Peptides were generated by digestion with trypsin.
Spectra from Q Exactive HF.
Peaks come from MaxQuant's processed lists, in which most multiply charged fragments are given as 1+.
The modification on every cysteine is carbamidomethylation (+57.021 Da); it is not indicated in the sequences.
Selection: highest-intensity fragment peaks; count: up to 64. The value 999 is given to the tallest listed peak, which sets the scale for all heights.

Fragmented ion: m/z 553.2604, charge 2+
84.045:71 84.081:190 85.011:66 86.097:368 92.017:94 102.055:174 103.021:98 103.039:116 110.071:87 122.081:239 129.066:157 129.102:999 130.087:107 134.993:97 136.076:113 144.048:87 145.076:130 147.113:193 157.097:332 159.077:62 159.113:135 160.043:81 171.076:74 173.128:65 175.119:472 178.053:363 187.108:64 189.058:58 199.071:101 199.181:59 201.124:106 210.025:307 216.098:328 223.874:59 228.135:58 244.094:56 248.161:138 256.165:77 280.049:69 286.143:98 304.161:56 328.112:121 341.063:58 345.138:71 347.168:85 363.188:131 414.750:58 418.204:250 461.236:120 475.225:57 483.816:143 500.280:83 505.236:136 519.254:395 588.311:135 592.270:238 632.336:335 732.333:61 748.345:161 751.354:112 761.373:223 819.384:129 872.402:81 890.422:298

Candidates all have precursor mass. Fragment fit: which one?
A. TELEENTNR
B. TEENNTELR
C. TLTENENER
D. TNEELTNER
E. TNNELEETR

Final answer: D, TNEELTNER. Matched b and y ions by option: 1 for A, 2 for B, 3 for C, 9 for D and 3 for E.

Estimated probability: 99%
Explained peaks:
175.12  y1
304.16  y2
418.20  y3
519.25  y4
632.34  y5
761.37  y6
890.42  y7
216.10  b2
345.14  b3
872.40  y7-H2O
199.07  b2-NH3
328.11  b3-NH3
84.05  immonium E-H2O
86.10  immonium L/I
102.06  immonium E